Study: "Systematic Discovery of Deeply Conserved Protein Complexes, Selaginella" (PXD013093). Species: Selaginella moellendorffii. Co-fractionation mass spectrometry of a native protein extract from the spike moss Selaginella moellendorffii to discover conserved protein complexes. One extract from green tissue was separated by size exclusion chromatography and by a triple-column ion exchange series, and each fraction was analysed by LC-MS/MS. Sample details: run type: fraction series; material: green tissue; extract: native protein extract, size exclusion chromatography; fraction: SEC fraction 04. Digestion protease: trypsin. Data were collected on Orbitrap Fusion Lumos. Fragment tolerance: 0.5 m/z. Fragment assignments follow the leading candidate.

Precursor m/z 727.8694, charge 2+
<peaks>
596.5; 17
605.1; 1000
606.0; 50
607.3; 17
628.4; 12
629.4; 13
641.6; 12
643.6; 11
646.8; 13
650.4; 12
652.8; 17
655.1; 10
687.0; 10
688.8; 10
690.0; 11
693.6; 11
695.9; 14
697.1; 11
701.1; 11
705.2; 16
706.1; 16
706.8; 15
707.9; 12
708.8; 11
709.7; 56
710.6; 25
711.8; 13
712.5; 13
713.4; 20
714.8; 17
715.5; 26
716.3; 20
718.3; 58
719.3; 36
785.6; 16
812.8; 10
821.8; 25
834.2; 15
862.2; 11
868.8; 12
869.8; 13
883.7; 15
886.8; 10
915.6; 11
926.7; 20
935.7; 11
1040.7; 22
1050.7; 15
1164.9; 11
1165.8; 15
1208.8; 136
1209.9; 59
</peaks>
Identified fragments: 605.1 -> y10^2; 1040.7 -> y8; 1208.8 -> y10; 1209.9 -> y10 iso1
Match: FVPANFEQLFDK (prob. 90%)
Molecular formula: C70H99N15O19
Calculated monoisotopic mass: 1453.7242 Da
Cleavages seen: 2 of 11
Measured neutral mass: 1453.724 Da
Residues the ladder does not order: F1-V2, P3-A4, N5-K12